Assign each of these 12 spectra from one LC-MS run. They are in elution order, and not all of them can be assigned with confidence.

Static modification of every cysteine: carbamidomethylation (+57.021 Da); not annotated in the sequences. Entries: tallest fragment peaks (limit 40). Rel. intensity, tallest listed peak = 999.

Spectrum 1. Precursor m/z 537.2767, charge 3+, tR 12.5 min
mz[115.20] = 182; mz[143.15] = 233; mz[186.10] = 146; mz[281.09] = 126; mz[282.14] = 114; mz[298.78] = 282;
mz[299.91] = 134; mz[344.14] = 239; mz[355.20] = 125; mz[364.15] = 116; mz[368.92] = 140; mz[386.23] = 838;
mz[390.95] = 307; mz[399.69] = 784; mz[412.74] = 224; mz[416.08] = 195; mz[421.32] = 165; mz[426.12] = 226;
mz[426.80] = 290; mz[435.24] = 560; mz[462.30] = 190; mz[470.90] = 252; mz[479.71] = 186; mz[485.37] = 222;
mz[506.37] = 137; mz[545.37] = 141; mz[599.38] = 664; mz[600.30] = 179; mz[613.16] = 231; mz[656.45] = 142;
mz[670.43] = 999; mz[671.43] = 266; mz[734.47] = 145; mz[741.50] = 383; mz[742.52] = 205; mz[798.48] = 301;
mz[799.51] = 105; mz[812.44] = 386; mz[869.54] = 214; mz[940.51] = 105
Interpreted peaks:
115.20 a2
143.15 b2
186.10 a3 or b4^2+
386.23 y3
390.95 b8-18^2+
399.69 b8^2+
435.24 b9^2+
470.90 y9^2+ or b10^2+
485.37 y4
506.37 b11^2+
599.38 y5
600.30 y5 iso1
613.16 b13^2+
670.43 y6 or b7
734.47 y14^2+
741.50 y7
742.52 y7 iso1
798.48 b8
799.51 b8 iso1
812.44 y8
869.54 b9
940.51 b10 or y9
Interpretation: AAARNEGQAAANVPNR, probability 0.99
Intensity explained: 70% | Precursor neutral mass: 1608.808 Da

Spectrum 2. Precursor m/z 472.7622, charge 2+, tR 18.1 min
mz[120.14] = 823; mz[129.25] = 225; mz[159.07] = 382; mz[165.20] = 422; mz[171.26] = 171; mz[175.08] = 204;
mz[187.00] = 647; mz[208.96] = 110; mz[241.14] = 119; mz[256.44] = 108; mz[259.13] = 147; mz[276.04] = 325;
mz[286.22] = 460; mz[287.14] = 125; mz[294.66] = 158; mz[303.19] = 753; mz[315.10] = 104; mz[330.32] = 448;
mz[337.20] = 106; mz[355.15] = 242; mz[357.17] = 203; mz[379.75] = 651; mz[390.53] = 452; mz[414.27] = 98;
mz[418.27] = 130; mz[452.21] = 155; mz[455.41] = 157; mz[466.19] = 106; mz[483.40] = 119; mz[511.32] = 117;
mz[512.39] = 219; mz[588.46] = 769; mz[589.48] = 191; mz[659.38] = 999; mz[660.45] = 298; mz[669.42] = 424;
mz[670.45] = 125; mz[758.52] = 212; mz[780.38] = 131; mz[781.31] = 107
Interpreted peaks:
159.07 a2
175.08 y1
187.00 b2
286.22 b3
294.66 y5^2+
303.19 y2
330.32 y6^2+
357.17 b4
379.75 y7^2+
414.27 b5
418.27 y3
588.46 y5
589.48 y5 iso1
659.38 y6
660.45 y6 iso1
758.52 y7
Interpretation: DAVAGLDKR, probability 0.99
Intensity explained: 56% | Precursor neutral mass: 943.510 Da

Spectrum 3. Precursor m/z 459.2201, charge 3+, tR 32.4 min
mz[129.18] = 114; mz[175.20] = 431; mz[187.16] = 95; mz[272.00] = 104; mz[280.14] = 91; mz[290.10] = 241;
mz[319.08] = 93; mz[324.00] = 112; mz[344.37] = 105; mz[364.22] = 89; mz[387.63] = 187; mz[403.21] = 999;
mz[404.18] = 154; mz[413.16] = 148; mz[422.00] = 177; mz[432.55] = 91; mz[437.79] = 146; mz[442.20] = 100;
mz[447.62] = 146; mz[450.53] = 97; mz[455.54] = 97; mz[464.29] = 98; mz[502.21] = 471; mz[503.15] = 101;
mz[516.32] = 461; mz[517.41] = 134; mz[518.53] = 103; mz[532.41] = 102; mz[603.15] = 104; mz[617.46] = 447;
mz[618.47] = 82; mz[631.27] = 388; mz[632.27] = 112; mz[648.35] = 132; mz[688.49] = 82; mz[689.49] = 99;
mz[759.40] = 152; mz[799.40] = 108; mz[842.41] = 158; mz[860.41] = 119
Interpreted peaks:
175.20 y1
290.10 y2
403.21 y3
404.18 y3 iso1
437.79 y7^2+
502.21 b4
503.15 b4 iso1
516.32 y4
517.41 y4 iso1
617.46 y5
618.47 y5 iso1
631.27 b5 or y10^2+
759.40 b6
842.41 b7-18
860.41 b7
Interpretation: DRDDEQTILDR, probability 0.99
Intensity explained: 62% | Precursor neutral mass: 1374.638 Da

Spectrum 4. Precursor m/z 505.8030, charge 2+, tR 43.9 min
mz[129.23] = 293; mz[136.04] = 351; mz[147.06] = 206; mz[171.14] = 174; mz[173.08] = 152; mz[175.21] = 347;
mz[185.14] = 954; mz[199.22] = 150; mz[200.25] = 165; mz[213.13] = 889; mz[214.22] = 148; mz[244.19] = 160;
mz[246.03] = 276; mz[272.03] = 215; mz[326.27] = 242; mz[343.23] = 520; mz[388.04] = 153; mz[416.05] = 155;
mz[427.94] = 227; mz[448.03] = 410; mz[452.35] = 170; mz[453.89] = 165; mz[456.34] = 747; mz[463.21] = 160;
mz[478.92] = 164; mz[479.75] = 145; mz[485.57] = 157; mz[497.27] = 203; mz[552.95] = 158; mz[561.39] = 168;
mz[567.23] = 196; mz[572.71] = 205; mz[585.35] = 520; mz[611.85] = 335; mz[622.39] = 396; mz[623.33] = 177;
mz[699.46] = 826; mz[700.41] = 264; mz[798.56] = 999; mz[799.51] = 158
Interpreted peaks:
175.21 y1
185.14 a2
213.13 b2
272.03 y2
326.27 y3-17
343.23 y3
456.34 y4
585.35 y5
699.46 y6
700.41 y6 iso1
798.56 y7
799.51 y7 iso1
Interpretation: LVVNEIAPR, probability 0.99
Intensity explained: 53% | Precursor neutral mass: 1009.591 Da

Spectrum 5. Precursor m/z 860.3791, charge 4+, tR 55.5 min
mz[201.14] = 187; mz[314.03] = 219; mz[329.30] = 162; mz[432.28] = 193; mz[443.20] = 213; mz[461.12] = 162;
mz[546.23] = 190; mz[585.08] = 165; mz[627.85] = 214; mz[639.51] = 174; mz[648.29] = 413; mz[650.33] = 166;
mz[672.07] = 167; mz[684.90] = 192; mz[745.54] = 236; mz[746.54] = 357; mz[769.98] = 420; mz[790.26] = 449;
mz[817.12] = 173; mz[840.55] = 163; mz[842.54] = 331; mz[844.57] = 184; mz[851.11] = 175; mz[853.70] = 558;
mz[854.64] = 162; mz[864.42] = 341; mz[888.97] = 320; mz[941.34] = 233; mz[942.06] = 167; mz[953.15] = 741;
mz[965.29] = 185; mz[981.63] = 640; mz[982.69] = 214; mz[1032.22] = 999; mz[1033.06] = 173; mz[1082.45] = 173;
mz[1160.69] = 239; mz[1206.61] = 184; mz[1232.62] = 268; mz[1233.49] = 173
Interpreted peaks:
201.14 b2
314.03 b3
443.20 b4-18
461.12 b4
546.23 b10^2+
639.51 b12^2+
853.70 y16^2+
888.97 y17^2+
953.15 y19^2+
981.63 y20^2+
1032.22 y21^2+
1206.61 b11
1232.62 y12
1233.49 y12 iso1
Interpretation: EALFAEDDEADAVTGGAATDEKPSESNNEAAADK, probability 0.90
Intensity explained: 45% | Precursor neutral mass: 3437.487 Da

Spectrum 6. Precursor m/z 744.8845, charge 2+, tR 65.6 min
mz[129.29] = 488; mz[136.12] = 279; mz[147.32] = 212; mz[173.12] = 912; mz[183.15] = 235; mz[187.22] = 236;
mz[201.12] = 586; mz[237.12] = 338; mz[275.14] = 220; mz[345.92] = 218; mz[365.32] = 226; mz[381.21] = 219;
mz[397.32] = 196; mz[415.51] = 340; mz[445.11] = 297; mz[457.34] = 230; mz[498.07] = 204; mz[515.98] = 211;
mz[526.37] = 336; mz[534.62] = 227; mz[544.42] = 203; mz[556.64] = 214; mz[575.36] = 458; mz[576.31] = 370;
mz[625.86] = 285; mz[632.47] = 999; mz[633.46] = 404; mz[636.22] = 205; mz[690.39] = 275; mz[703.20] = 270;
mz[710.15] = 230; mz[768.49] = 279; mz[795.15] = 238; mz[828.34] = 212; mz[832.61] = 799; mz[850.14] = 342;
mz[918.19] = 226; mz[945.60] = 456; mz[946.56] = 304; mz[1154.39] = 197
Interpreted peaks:
173.12 a2
183.15 b2-18
201.12 b2
237.12 y2
365.32 y3
445.11 b4
526.37 b5-18
544.42 b5
575.36 y5
632.47 y6
633.46 y6 iso1
703.20 y7
768.49 b7-18
832.61 y8
945.60 y9
946.56 y9 iso1
Interpretation: TVEDVIEAGPLKAM[Oxidation], probability 0.99
Intensity explained: 54% | Precursor neutral mass: 1487.754 Da

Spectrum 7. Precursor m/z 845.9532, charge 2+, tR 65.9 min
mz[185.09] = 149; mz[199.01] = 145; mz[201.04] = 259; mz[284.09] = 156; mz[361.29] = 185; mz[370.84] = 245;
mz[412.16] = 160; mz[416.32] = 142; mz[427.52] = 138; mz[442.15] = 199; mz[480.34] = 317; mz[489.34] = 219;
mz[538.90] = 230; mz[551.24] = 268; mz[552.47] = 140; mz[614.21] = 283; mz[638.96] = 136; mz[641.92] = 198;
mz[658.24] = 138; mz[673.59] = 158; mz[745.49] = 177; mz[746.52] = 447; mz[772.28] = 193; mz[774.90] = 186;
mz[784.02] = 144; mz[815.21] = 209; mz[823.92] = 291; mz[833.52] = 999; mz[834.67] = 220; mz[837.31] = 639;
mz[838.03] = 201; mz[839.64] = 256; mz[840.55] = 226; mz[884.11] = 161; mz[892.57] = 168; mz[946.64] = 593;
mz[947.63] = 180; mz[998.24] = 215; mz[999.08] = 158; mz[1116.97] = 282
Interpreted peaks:
201.04 b2
361.29 y3
489.34 y4
745.49 b8
746.52 y7
833.52 y8
834.67 y8 iso1
837.31 prec-18^2+
946.64 y9
947.63 y9 iso1
Interpretation: SLTSADGLISGTVQSVR, probability 0.90
Intensity explained: 40% | Precursor neutral mass: 1689.892 Da

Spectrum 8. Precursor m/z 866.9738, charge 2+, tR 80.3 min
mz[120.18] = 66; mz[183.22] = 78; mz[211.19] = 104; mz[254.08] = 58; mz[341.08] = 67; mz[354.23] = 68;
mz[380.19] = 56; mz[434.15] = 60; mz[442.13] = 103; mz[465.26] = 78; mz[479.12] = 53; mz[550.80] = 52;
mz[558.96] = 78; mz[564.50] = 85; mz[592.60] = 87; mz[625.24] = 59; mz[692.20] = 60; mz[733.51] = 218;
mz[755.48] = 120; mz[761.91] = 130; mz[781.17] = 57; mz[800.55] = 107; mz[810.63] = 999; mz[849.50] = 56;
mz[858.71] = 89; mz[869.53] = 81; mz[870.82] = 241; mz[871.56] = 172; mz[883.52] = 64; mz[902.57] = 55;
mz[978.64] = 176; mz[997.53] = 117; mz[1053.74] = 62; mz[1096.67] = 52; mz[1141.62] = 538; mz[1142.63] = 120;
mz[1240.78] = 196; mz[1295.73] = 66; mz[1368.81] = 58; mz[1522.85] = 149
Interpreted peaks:
120.18 F immonium
183.22 a2
211.19 b2
465.26 a6
564.50 a7
592.60 b7
733.51 y13^2+
755.48 b8
761.91 y14^2+
810.63 y15^2+
978.64 y8
1141.62 y9
1142.63 y9 iso1
1240.78 y10
1368.81 y12
1522.85 y14
Interpretation: LPGPGAVYISQTLNFR, probability 0.90
Intensity explained: 62% | Precursor neutral mass: 1731.933 Da

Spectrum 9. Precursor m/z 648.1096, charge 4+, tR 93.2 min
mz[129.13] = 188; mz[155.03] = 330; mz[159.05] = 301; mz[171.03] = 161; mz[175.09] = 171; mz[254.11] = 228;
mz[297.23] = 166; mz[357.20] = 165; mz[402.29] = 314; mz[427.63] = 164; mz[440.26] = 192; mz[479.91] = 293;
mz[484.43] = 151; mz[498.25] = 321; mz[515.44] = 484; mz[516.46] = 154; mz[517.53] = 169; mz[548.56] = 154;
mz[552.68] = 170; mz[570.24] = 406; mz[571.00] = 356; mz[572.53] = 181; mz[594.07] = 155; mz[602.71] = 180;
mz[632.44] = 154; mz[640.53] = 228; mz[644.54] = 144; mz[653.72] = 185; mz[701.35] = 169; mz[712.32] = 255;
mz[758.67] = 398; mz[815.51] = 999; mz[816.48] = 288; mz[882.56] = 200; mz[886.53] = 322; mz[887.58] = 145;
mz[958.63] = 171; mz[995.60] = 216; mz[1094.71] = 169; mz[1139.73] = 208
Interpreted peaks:
159.05 W immonium
175.09 y1
402.29 y3
498.25 b9^2+
515.44 y4
516.46 y4 iso1
570.24 y11^2+
701.35 y5
758.67 y6
815.51 y7
816.48 y7 iso1
882.56 b8
886.53 y8
887.58 y8 iso1
958.63 y19-18^2+
995.60 b9
1094.71 b10
1139.73 y11
Interpretation: TDPERGLILVEGAVPGVAGGWIQVR, probability 0.99
Intensity explained: 55% | Precursor neutral mass: 2588.409 Da

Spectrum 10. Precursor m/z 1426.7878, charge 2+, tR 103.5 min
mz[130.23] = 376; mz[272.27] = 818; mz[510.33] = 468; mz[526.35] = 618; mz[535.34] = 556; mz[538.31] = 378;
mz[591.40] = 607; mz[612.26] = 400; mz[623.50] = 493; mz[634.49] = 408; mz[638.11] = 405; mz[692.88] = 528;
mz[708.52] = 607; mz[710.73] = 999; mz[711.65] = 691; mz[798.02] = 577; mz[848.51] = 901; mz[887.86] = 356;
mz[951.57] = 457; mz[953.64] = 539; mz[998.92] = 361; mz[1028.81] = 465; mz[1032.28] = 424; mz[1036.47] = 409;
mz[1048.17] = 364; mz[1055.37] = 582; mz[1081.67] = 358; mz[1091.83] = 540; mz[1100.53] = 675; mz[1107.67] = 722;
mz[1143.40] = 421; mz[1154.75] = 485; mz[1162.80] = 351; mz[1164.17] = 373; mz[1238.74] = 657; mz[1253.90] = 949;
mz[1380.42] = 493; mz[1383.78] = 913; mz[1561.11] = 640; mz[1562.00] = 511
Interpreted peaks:
272.27 y2
710.73 y6
1561.11 y14
1562.00 y14 iso1
Interpretation: ILPSLLVAEVQEPEVEPGIEPEVLPR, probability 0.60
Precursor neutral mass: 2851.561 Da

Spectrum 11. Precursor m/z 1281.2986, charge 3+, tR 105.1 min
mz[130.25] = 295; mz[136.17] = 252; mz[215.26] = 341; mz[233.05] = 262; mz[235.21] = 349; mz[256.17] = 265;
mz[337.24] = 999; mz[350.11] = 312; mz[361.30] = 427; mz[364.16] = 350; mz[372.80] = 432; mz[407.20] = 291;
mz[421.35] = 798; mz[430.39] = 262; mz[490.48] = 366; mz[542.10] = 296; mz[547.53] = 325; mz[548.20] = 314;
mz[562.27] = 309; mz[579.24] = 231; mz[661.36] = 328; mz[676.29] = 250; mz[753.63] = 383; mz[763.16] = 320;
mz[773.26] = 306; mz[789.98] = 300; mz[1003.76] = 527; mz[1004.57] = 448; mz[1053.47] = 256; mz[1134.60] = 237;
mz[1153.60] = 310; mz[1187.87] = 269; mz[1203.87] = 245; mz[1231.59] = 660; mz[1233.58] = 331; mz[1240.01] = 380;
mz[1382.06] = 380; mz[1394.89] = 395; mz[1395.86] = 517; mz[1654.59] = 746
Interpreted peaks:
130.25 y1-17
136.17 Y immonium
235.21 b2
350.11 b3
361.30 y3
490.48 y4
547.53 y5
676.29 y12^2+
1003.76 y9
1203.87 y11
1231.59 y24^2+
1382.06 b13
Interpretation: AYDVSFSLGDGLRPGSIADANDAAQFAELETLGELTK, probability 0.90
Intensity explained: 29% | Precursor neutral mass: 3840.874 Da

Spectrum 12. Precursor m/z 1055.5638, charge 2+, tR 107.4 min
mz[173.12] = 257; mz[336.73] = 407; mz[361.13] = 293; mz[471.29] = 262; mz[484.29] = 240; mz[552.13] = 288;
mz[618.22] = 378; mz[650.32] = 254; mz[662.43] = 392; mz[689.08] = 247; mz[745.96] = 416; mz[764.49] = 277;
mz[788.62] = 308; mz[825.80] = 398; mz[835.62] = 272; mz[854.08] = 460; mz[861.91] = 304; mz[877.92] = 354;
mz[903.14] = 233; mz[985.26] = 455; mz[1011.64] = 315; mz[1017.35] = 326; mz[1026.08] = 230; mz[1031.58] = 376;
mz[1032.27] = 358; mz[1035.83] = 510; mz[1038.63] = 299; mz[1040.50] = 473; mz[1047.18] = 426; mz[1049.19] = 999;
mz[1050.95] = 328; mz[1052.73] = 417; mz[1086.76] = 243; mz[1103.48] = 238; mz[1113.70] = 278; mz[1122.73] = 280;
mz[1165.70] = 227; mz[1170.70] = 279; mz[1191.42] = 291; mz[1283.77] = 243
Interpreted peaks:
618.22 y12^2+
650.32 y6
1035.83 y10
Interpretation: TDVLYVALAEGTQVAGVFTR, probability 0.60
Precursor neutral mass: 2109.113 Da

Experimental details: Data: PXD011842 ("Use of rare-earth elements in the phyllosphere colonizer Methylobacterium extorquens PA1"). Taxon: Methylorubrum extorquens PA1. Conditions of this sample: strain: PA1; material: bacterial cells. Digestion was done with trypsin. The fragmentation method was HCD, and the measurements were made on Orbitrap Fusion. Fragment masses are of low resolution, good to about 0.5 m/z.